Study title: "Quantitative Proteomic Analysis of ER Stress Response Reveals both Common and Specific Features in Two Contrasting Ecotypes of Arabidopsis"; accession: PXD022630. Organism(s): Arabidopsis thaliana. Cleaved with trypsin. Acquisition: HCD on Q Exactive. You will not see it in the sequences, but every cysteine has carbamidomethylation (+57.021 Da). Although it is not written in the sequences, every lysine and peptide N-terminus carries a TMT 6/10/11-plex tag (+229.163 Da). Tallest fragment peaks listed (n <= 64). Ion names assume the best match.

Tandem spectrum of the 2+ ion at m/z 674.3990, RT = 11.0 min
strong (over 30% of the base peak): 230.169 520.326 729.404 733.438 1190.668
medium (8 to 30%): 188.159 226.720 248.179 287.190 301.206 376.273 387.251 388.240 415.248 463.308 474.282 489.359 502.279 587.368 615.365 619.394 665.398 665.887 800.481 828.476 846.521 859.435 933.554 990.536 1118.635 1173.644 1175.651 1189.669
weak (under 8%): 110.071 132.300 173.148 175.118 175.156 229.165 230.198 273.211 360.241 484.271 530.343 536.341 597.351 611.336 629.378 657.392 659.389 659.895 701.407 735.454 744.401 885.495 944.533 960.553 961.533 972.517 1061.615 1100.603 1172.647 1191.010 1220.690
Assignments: 230.17 tag ion | 287.19 b1 | 376.27 y1 | 387.25 a2 | 415.25 b2 | 463.31 y2 | 474.28 a3 | 484.27 b3-H2O | 502.28 b3 | 520.33 y3 | 587.37 a4 | 597.35 b4-H2O | 615.37 b4 | 619.39 y4 | 665.40 p-H2O^2 | 665.89 p-NH3^2 | 701.41 a5 | 729.40 b5 | 733.44 y5 | 800.48 a6 | 828.48 b6 | 846.52 y6 | 885.50 b7 | 933.55 y7 | 944.53 a8 | 972.52 b8 | 1061.62 y8
Best match: GQSINVGSK
Certainty: 0.99
Other candidates: none in contention
Modifications: only the fixed ones | Molecular formula: C52[13C]8H104N14[15N]2O18 | Theoretical neutral mass: 1346.7924 Da | Precursor mass error: -6.6 ppm | Matched intensity: 62% | Bonds covered: 8 of 8 | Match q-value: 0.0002 | Protein match: Ras-related protein RABA1g (RABA1G, Q9LK99) | Residues: 195-203 | Taxon: Arabidopsis thaliana | Order not shown by the fragments: none